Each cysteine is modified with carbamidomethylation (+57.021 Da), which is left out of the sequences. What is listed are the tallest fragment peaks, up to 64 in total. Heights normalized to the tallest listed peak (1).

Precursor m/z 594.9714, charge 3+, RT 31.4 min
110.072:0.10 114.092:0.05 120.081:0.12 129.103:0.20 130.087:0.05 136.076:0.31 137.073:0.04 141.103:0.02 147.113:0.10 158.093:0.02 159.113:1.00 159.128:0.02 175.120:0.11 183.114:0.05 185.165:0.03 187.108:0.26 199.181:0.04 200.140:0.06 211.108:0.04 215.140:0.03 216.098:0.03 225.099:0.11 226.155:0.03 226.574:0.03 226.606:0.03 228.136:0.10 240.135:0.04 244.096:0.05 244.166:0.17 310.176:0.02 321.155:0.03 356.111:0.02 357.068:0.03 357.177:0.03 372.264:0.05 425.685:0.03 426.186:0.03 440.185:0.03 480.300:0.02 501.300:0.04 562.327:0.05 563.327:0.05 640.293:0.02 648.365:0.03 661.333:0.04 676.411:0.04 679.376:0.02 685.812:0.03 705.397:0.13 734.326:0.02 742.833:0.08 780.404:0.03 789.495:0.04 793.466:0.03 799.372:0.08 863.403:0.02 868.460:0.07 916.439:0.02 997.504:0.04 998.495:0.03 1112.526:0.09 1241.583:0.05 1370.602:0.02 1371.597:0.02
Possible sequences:
  SHLENCHLLAAINYK 0.90
Elemental formula: C78H123N23O23S | Theoretical neutral mass: 1781.8883 Da | Bond coverage: 4 of 14 | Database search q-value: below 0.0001 | Residues whose order the peaks leave open: S1-H2, L3-L9, A10-N13
Annotation:
110.072:0.10[immonium H] 114.092:0.05[unassigned] 120.081:0.12[unassigned] 129.103:0.20[y(1)-H2O+] 130.087:0.05[y(1)-NH3+] 136.076:0.31[immonium Y] 137.073:0.04[unassigned] 141.103:0.02[unassigned] 147.113:0.10[y(1)+] 158.093:0.02[unassigned] 159.113:1.00[unassigned] 159.128:0.02[unassigned] 175.120:0.11[unassigned] 183.114:0.05[unassigned] 185.165:0.03[unassigned] 187.108:0.26[unassigned] 199.181:0.04[unassigned] 200.140:0.06[unassigned] 211.108:0.04[unassigned] 215.140:0.03[unassigned] 216.098:0.03[unassigned] 225.099:0.11[b(2)+] 226.155:0.03[unassigned] 226.574:0.03[unassigned] 226.606:0.03[unassigned] 228.136:0.10[unassigned] 240.135:0.04[unassigned] 244.096:0.05[unassigned] 244.166:0.17[unassigned] 310.176:0.02[y(2)+] 321.155:0.03[unassigned] 356.111:0.02[unassigned] 357.068:0.03[unassigned] 357.177:0.03[unassigned] 372.264:0.05[unassigned] 425.685:0.03[unassigned] 426.186:0.03[unassigned] 440.185:0.03[unassigned] 480.300:0.02[unassigned] 501.300:0.04[unassigned] 562.327:0.05[unassigned] 563.327:0.05[unassigned] 640.293:0.02[unassigned] 648.365:0.03[unassigned] 661.333:0.04[unassigned] 676.411:0.04[unassigned] 679.376:0.02[y(6)+] 685.812:0.03[unassigned] 705.397:0.13[unassigned] 734.326:0.02[unassigned] 742.833:0.08[unassigned] 780.404:0.03[unassigned] 789.495:0.04[unassigned] 793.466:0.03[unassigned] 799.372:0.08[unassigned] 863.403:0.02[unassigned] 868.460:0.07[unassigned] 916.439:0.02[unassigned] 997.504:0.04[unassigned] 998.495:0.03[unassigned] 1112.526:0.09[unassigned] 1241.583:0.05[unassigned] 1370.602:0.02[unassigned] 1371.597:0.02[unassigned]
Probably co-isolated: SVLNEEDEYGFEKPK/3 at m/z 595.28, with b(2)+ 187.108, y(2)+ 244.166, y(3)+ 372.264, y(4)+ 501.300, y(6)+ 705.397, y(7)+ 868.460, y(8)+ 997.504, y(9)+ 1112.526, y(11)+ 1370.602

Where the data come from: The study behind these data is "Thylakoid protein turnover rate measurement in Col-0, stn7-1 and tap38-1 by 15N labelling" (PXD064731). The analysed material came from Arabidopsis thaliana. The study asks how state transitions affect thylakoid protein turnover in Arabidopsis. In vivo 15N labelling was used to measure turnover rates in wild type Col-0 and in stn7-1 and tap38-1 knockout mutants, which are locked in State I and State II respectively. Only two wild-type runs, at labelling time points T0 and T1, are present here. Proteins were subjected to digestion with trypsin. The instrument was Orbitrap Exploris 240, and the fragmentation method was HCD.